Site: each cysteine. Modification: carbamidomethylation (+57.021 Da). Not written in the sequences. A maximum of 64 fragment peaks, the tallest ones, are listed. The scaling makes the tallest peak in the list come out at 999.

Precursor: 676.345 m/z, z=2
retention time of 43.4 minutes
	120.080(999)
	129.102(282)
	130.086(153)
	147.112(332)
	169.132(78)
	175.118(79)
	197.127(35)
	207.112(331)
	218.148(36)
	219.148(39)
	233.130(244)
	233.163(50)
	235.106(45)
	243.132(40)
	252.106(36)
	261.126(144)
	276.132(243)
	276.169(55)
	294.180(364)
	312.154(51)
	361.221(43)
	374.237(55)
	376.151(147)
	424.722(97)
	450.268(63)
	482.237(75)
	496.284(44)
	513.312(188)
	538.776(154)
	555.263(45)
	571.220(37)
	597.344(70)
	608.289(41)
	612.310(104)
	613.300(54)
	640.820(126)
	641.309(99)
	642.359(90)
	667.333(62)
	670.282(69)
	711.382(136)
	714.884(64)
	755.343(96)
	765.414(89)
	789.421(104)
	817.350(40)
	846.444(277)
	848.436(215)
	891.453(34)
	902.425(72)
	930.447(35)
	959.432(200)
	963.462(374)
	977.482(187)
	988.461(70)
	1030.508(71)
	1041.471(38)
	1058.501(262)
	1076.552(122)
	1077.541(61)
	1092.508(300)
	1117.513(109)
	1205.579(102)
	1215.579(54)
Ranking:
* AGFIDHNFGVFK	almost certain
Modified residues: none; Elemental formula: C65H90N16O16; Calculated monoisotopic mass: 1350.6721 Da; Explained intensity: 57%; Bonds covered: 11 of 11; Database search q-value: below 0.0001; Observed mass: 1350.675 Da; Residues whose order the peaks leave open: none
Annotation:
	120.080(999) (imm(F))
	129.102(282) (y1-H2O)
	130.086(153) (y1-NH3)
	147.112(332) (y1)
	169.132(78) (?)
	175.118(79) (?)
	197.127(35) (?)
	207.112(331) (?)
	218.148(36) (?)
	219.148(39) (?)
	233.130(244) (?)
	233.163(50) (?)
	235.106(45) (?)
	243.132(40) (?)
	252.106(36) (HN internal)
	261.126(144) (?)
	276.132(243) (b3)
	276.169(55) (y2-H2O)
	294.180(364) (y2)
	312.154(51) (?)
	361.221(43) (?)
	374.237(55) (?)
	376.151(147) (?)
	424.722(97) (y7^2+)
	450.268(63) (y4)
	482.237(75) (y8^2+)
	496.284(44) (?)
	513.312(188) (?)
	538.776(154) (y9^2+)
	555.263(45) (?)
	571.220(37) (?)
	597.344(70) (?)
	608.289(41) (?)
	612.310(104) (y10^2+)
	613.300(54) (?)
	640.820(126) (y11^2+)
	641.309(99) (?)
	642.359(90) (?)
	667.333(62) (prec-H2O^2+)
	670.282(69) (?)
	711.382(136) (y6)
	714.884(64) (?)
	755.343(96) (b7)
	765.414(89) (?)
	789.421(104) (?)
	817.350(40) (?)
	846.444(277) (?)
	848.436(215) (y7)
	891.453(34) (?)
	902.425(72) (?)
	930.447(35) (?)
	959.432(200) (b9)
	963.462(374) (y8)
	977.482(187) (?)
	988.461(70) (?)
	1030.508(71) (a10)
	1041.471(38) (b10-NH3)
	1058.501(262) (b10)
	1076.552(122) (y9)
	1077.541(61) (?)
	1092.508(300) (?)
	1117.513(109) (?)
	1205.579(102) (b11)
	1215.579(54) (?)

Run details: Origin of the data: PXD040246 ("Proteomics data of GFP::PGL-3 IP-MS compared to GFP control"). The material is from Caenorhabditis elegans. Enzyme used for proteolysis: trypsin. Fragmentation: HCD; instrument: Orbitrap Exploris 480.